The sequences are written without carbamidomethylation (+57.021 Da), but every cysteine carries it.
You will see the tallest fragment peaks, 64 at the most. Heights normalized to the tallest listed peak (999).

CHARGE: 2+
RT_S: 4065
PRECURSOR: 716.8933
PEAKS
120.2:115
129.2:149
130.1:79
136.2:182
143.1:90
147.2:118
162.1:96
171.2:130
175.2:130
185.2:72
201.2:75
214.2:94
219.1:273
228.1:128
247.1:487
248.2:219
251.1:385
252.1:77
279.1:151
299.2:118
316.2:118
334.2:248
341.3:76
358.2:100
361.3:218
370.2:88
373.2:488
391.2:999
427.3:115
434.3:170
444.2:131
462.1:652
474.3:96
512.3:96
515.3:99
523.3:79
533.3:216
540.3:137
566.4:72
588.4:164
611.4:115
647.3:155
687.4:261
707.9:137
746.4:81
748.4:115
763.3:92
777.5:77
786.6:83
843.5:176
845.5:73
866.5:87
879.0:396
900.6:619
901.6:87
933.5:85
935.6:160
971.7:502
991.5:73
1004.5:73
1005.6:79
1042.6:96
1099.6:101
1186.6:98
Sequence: (+26.02)-YGSGAAGGVVNIITK
Confidence: 90%
Mods: an acetaldehyde adduct on the N-terminus
Precursor error: -0.1 ppm
Explained intensity: 67%
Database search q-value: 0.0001
Observed mass: 1431.772 Da
Order not fixed by the main ion series: Y1-G2
Peaks accounted for: 129.2: y1-H2O; 136.2: imm Y; 147.2: y1; 162.1: a1; 219.1: a2; 247.1: b2; 248.2: y2; 316.2: b3-H2O; 334.2: b3; 361.3: y3; 373.2: b4-H2O; 391.2: b4; 434.3: a5; 444.2: b5-H2O; 462.1: b5; 474.3: y4; 515.3: b6-H2O; 533.3: b6; 588.4: y5; 647.3: b8; 687.4: y6; 707.9: prec-H2O++; 746.4: b9; 786.6: y7; 843.5: y8; 845.5: b10; 900.6: y9; 901.6: y9 iso1; 971.7: y10; 1042.6: y11; 1099.6: y12; 1186.6: y13

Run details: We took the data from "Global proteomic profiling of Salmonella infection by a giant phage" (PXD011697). The sample: organism: Salmonella enterica serovar Typhimurium; material: cells; medium: M9CA medium with glucose. The protein sample was treated with trypsin for digestion. Instrument of acquisition: Orbitrap Fusion Lumos. Expect fragment mass errors of up to 0.5 m/z.